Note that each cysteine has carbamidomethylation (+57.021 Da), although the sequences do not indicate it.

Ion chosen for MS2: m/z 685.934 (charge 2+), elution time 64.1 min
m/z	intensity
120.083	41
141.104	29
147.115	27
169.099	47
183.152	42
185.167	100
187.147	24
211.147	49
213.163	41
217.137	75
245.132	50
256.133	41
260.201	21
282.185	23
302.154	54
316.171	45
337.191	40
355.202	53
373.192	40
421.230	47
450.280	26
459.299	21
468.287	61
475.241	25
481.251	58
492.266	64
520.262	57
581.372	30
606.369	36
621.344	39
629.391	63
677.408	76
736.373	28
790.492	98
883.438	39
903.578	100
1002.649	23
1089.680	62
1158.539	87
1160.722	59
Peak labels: 147.115 is y1 +K, 260.201 is y2 +L, 459.299 is y4 +AQ, 606.369 is y5 +F, 677.408 is y6 +A, 790.492 is y7 +L, 903.578 is y8 +I, 1002.649 is y9 +V, 1089.680 is y10 +S, 1160.722 is y11 +A, 629.391 is y12^2 +P, 211.147 is b2 +IP, 282.185 is b3 +A, 468.287 is b5 +SV, 581.372 is b6 +I, 450.280 is b5-H2O, 183.152 is a2, 141.104 is internal PA-CO, 169.099 is internal PA, 256.133 is internal PAS, 355.202 is internal PASV, 120.083 is imm F
Candidate sequences: {"IPASVILAFAQLK": "99%"}
Modifications: none; Explained intensity: 53%; Bonds covered: 11 of 12; Protein: Fumarate hydratase class II (fumC, A0AAW9KD45); Residues: 44-56; Protein's organism: Carnobacterium maltaromaticum
Probably co-isolated: VLGSMFDGIEFR [z=2] - 213.163 is b2, 621.344 is y5, 736.373 is y6, 883.438 is y7, 1158.539 is y10

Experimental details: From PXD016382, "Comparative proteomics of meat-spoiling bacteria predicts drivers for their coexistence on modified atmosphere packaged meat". The sample: material: bacterial cells; medium: meat simulation medium; time: exponential growth phase. The peptides result from digestion with trypsin. The spectra come from Q Exactive HF-X, and fragmentation was by HCD.